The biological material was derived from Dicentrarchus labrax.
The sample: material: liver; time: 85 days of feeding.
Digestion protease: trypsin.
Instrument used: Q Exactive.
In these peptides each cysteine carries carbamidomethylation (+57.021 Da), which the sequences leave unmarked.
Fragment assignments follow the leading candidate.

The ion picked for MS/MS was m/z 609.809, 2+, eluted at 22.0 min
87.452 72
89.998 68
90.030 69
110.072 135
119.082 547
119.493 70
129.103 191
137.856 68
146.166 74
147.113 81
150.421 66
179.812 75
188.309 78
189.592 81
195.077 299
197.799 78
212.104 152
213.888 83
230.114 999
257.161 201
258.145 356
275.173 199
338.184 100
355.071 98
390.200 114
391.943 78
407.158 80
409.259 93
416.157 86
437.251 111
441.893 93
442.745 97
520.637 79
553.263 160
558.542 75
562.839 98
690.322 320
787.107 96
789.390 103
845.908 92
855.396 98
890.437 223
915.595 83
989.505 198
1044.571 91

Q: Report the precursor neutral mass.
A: It comes to 1217.603 Da, via (m/z − 1.00728) × 2.

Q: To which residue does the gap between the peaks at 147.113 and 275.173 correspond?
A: A residue mass of 128.059, that of glutamine (Q), matches the observed gap of 128.060.

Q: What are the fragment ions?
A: y1 +K (147.113), y2 +Q (275.173), y3 +D (390.200), y4 +Y (553.263), y5 +H (690.322), y6 +V (789.390), y7 +T (890.437), y8 +V (989.505), b2 +TQ (230.114), y1-H2O (129.103), y2-H2O (257.161), y2-NH3 (258.145), b2-H2O (212.104), internal TVH (338.184), internal YDQ (407.158), internal HYD (416.157), internal VTVH (437.251), H immonium (110.072)

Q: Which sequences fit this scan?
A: TQVTVHYDQK (prob. 99%)

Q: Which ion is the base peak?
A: Peak at m/z 230.114, assigned b2: the first 2 residues (TQ), charge 1+.

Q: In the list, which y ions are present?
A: y1, y2, y3, y4, y5, y6, y7 and y8.

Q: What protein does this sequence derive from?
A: S-adenosylmethionine synthase (mat1a, A0A8C4D966), residues 175 to 184.